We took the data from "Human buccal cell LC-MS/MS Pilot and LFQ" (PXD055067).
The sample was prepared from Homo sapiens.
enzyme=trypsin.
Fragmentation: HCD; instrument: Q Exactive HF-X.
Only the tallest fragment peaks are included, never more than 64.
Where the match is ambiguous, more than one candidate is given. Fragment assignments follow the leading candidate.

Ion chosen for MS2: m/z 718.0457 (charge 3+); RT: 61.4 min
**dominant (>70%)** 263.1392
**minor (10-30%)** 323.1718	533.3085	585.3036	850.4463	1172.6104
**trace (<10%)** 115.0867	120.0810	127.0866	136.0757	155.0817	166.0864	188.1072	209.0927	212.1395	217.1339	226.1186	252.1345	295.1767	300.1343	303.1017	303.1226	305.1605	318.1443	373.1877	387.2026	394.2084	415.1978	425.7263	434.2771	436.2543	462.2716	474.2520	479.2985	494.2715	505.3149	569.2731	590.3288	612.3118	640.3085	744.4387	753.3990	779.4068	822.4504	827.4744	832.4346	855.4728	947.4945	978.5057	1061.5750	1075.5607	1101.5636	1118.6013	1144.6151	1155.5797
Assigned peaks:
- 415.1978: y4
- 753.3990: y7 +PQI
- 850.4463: y8 +P
- 978.5057: y9 +Q
- 1075.5607: y10 +P
- 155.0817: y2-H2O
Matches: {"VERPEAGPLQPQPPQIQNGP": "fairly confident"}
Mods: none
Chemical formula: C94H150N28O30
Calculated monoisotopic mass: 2151.1073 Da
Matched intensity: 13%
Backbone bonds with an ion: 5 of 19
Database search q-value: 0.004
Species: Homo sapiens
Order not shown by the fragments: V1-Q10, P14-I16, Q17-P20